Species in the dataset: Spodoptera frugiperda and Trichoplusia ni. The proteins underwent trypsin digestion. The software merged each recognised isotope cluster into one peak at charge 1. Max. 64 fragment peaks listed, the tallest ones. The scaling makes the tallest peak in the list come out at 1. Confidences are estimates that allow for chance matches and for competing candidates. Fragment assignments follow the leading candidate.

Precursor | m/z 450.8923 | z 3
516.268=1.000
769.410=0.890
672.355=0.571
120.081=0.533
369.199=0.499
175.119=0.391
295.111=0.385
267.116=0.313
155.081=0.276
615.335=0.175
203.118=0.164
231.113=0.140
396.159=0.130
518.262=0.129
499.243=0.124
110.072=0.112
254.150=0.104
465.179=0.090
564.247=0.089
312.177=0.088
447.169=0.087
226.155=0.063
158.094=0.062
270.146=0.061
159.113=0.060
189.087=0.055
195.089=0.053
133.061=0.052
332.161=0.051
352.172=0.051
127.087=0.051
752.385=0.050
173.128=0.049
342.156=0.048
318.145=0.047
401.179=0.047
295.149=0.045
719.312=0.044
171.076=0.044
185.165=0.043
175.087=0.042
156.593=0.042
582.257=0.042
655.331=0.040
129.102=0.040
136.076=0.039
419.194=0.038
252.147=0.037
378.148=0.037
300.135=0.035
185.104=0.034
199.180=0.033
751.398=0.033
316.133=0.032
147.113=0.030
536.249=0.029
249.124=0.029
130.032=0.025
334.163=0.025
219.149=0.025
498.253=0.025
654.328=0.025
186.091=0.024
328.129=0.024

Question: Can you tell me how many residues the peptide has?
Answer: A total of 12 residues.

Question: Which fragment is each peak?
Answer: 516.268 [y4]; 769.410 [y7]; 672.355 [y6]; 120.081 [F immonium]; 369.199 [y3]; 175.119 [y1]; 295.111 [b2]; 267.116 [a2]; 155.081 [internal PG]; 615.335 [y5]; 231.113 [b2-CH4SO]; 396.159 [b3]; 518.262 [b5-CH4SO]; 499.243 [y4-NH3]; 110.072 [H immonium]; 254.150 [internal VPG]; 465.179 [b4-H2O]; 564.247 [b5-H2O]; 312.177 [y2]; 158.094 [y1-NH3]; 189.087 [internal TS]; 195.089 [internal GH]; 332.161 [b3-CH4SO]; 352.172 [y3-NH3]; 127.087 [internal PG-CO]; 752.385 [y7-NH3]; 342.156 [internal FGH]; 295.149 [y2-NH3]; 171.076 [internal TS-H2O]; 156.593 [y2(2+)]; 582.257 [b5]; 655.331 [y6-NH3]; 419.194 [b4-CH4SO]; 378.148 [b3-H2O]; 185.104 [y3(2+)]; 249.124 [internal FT]

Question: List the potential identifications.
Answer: M[+15.9949]FTSVPGVFGHR (confidence 0.99)

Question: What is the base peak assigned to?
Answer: The ion y4 gives the peak at m/z 516.268; it corresponds to the last 4 residues (FGHR), charge 1+.

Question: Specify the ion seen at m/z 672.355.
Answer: The peak at m/z 672.355 is y6: the last 6 residues (GVFGHR), charge 1+.